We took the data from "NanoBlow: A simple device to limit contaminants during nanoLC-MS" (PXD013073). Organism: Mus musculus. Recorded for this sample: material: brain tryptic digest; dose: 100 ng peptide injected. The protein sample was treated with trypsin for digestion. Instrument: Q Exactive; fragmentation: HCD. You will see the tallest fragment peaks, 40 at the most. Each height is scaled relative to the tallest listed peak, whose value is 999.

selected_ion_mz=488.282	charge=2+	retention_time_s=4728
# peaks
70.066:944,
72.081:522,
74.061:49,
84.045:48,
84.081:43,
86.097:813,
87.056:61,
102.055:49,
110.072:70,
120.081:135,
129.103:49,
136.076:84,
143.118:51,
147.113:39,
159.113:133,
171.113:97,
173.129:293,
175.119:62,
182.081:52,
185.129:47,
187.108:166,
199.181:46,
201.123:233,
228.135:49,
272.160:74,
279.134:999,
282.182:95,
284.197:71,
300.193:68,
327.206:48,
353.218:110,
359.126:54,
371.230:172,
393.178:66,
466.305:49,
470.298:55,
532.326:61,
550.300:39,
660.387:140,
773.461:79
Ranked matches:
- VSLAVLNPY - almost certain, 99%
Modifications: none; Monoisotopic mass: 974.5437 Da; Taxon: Mus musculus; Termini: one end was not made by the enzyme
Fragment ions: 279.13 y2; 70.07 Imm-P; 86.10 Imm-L/I; 72.08 Imm-V; 173.13 int. SL-CO; 201.12 int. SL; 371.23 b4; 187.11 b2; 159.11 a2; 353.22 b4-H2O; 171.11 int. AV; 282.18 b3-H2O; 136.08 Imm-Y; 272.16 int. SLA; 284.20 int. LAV; 300.19 b3; 393.18 y3; 87.06 Imm-N; 470.30 b5; 182.08 y1; 143.12 int. AV-CO; 228.14 int. LN; 327.21 int. VLN; 185.13 int. LA